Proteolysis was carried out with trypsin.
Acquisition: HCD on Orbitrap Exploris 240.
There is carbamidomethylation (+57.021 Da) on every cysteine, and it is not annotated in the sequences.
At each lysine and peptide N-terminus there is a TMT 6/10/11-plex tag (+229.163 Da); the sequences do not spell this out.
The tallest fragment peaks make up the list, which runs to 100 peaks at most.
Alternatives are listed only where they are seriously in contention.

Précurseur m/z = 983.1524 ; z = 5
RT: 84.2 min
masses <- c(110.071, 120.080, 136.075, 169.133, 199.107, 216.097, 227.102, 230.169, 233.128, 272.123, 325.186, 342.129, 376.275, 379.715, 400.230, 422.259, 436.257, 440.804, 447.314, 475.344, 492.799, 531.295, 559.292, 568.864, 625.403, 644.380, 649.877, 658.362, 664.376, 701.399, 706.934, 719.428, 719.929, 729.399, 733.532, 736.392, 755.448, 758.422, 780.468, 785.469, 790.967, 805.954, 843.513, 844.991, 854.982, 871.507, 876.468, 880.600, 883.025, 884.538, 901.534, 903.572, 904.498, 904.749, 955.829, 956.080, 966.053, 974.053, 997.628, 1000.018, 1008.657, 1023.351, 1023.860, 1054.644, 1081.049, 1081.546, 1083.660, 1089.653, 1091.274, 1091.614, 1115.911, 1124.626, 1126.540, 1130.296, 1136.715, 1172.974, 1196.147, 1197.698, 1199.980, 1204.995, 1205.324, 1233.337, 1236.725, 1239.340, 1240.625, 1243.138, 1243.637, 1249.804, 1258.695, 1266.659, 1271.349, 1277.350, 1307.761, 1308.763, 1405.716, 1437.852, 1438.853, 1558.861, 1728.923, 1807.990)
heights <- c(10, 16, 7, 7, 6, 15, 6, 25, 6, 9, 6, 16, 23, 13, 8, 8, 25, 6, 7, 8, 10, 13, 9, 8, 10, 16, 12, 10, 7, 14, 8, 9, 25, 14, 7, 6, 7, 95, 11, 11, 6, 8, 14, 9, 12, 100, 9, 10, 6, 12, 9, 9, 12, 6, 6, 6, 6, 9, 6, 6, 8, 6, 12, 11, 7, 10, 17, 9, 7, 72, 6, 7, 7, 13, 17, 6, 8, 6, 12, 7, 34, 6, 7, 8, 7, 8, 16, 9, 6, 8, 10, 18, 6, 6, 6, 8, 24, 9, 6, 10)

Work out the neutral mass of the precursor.
Multiplying (m/z − 1.00728) by 5 gives a neutral mass of 4910.726 Da.

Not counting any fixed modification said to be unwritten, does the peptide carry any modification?
No, nothing to report.

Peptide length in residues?
The peptide is 35 residues long.

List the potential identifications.
#1 ATEIGGILVNTPEDPNLSKITTEEEIEFYIQQFKK | 0.90

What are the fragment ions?
120.080 = immonium F, 136.075 = immonium Y, 199.107 = internal TP, 216.097 = internal NT, 227.102 = internal PE, 230.169 = intact tag, 325.186 = internal PNL, 342.129 = internal PED, 376.275 = y1, 440.804 = y3^2, 531.295 = b3, 568.864 = y5^2, 625.403 = y6^2, 644.380 = b4, 701.399 = b5, 706.934 = y7^2, 733.532 = y2, 758.422 = b6, 780.468 = y8^2, 843.513 = a7, 844.991 = y9^2, 871.507 = b7, 880.600 = y3, 901.534 = y10^2, 966.053 = y11^2, 1008.657 = y4, 1083.660 = b9, 1091.614 = y21^3, 1136.715 = y5, 1172.974 = y23^3, 1196.147 = y15^2, 1197.698 = b10, 1205.324 = y24^3, 1249.804 = y6

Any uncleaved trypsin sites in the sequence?
2 (after K19 and K34).